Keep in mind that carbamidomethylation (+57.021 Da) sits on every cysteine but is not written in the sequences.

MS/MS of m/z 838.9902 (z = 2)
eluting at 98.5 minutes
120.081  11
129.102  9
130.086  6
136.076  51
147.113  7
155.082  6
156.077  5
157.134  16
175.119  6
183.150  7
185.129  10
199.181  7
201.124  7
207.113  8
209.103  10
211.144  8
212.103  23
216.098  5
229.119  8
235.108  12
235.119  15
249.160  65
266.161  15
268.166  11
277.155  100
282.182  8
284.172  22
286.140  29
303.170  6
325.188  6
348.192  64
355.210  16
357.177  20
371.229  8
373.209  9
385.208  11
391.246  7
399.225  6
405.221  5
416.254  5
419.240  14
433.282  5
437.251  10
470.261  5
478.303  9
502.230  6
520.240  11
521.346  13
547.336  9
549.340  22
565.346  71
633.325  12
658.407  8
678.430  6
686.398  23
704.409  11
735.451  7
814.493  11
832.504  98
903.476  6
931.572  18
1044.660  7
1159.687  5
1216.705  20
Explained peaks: {"147.11": "y1 +K", "284.17": "y2 +H", "355.21": "y3 +A", "565.35": "y5 +PL", "678.43": "y6 +L", "735.45": "y7 +G", "832.50": "y8 +P", "931.57": "y9 +V", "1044.66": "y10 +I", "1159.69": "y11 +D", "1216.71": "y12 +G", "277.16": "b2 +IY", "348.19": "b3 +A", "633.33": "b6 +IGD", "129.10": "y1-18", "130.09": "y1-17", "266.16": "y2-18", "249.16": "a2", "155.08": "PG internal", "157.13": "AI-28 internal", "183.15": "LP-28 internal", "185.13": "AI internal", "201.12": "DI-28 internal", "207.11": "YA-28 internal", "209.10": "AH internal", "211.14": "LP internal", "229.12": "DI internal", "235.11": "YA internal", "268.17": "PGL internal", "282.18": "PLA internal", "286.14": "IGD internal", "357.18": "AIGD internal", "385.21": "GDIV internal", "399.23": "IGDI internal", "419.24": "PLAH internal", "478.30": "PGLPL internal", "549.34": "PGLPLA internal", "136.08": "immonium Y"}
Suggested sequence: IYAIGDIVPGLPLAHK
Match confidence: 99%
Mods: none
Intensity explained: 78%
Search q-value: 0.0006
Termini: one end was not made by the enzyme

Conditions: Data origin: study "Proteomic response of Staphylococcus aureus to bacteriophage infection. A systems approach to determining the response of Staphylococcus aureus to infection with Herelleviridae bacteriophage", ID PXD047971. Sample origin: Staphylococcus aureus. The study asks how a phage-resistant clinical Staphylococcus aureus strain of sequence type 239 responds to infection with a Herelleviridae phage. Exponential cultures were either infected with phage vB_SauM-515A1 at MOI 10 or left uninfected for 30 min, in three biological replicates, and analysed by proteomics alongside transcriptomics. Conditions of this sample: strain: SA191REV (sequence type 239); material: cells; medium: LB. The digesting enzyme was trypsin. Acquisition was done on Q Exactive HF.